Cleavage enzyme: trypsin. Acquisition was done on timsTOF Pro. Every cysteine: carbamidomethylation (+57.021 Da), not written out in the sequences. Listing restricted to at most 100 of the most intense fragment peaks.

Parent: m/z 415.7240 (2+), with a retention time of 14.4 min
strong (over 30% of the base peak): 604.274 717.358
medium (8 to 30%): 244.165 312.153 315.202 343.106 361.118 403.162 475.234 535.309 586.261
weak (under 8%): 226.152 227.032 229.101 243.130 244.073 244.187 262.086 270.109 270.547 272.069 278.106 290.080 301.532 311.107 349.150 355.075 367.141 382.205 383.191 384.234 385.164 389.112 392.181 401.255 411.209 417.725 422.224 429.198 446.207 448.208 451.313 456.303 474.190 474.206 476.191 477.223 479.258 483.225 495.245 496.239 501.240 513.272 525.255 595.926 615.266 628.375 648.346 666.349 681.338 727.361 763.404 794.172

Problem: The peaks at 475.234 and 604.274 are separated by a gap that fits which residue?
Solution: The residue matching the gap of 129.040 is glutamate (E), residue mass 129.043.

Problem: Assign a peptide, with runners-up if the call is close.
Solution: IIECAPK [confident, 99%]

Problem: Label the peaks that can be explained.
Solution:
mz,ion
226.152,y2-H2O
244.165,y2
262.086,int. EC-CO
272.069,int. EC-H2O
290.080,int. EC
315.202,y3
343.106,int. ECA-H2O
361.118,int. ECA
403.162,int. IEC
475.234,y4
586.261,y5-H2O
604.274,y5
717.358,y6